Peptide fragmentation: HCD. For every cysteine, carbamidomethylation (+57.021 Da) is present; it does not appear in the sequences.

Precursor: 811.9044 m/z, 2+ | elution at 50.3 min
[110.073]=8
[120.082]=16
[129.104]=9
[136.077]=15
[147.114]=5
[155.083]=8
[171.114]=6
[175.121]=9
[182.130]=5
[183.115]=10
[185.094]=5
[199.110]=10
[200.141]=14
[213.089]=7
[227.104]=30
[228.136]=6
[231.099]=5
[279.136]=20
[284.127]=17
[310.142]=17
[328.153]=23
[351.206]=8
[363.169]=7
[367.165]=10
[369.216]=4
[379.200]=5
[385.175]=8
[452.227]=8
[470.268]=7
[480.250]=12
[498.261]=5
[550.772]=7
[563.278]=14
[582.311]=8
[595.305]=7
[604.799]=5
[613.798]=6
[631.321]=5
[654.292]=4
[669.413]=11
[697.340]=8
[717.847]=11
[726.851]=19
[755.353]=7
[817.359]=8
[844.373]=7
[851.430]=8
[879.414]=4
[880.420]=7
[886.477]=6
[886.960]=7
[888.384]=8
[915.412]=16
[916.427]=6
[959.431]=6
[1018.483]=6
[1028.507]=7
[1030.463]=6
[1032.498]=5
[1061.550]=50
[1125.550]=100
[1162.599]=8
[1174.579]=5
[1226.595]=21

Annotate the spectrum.
y2 = 279.136, y4 = 582.311, y5 = 697.340, y6 = 844.373, y7 = 915.412, y8 = 1028.507, y9 = 1125.550, y9(2+) = 563.278, y10 = 1226.595, y10(2+) = 613.798, y12(2+) = 726.851, y13(2+) = 755.353, b2 = 171.114, b5 = 498.261, y9-CH4SO = 1061.550, y10-CH4SO = 1162.599, y10-H2O(2+) = 604.799, y12-H2O(2+) = 717.847, b4-H2O = 379.200, b5-H2O = 480.250, a5 = 470.268, internal GP = 155.083, internal TP = 199.110, internal ET-H2O = 213.089, internal PE = 227.104, internal ET = 231.099, internal GPE = 284.127, internal PET-H2O = 310.142, internal PET = 328.153, internal GPET = 385.175, immonium F = 120.082, immonium Y = 136.077

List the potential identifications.
LGPETPLAM[+15.9949]DRFPY
Conf.: near certain, 99%
Other contenders: none in contention

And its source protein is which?
Intestinal-type alkaline phosphatase (ALPI, P09923), residues 82 to 95.

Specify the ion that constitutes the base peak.
m/z 1125.550 corresponds to y9, i.e. the last 9 residues (PLAMDRFPY), charge 1+.

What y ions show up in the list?
y2, y4, y5, y6, y7, y8, y9, y10, y12 and y13.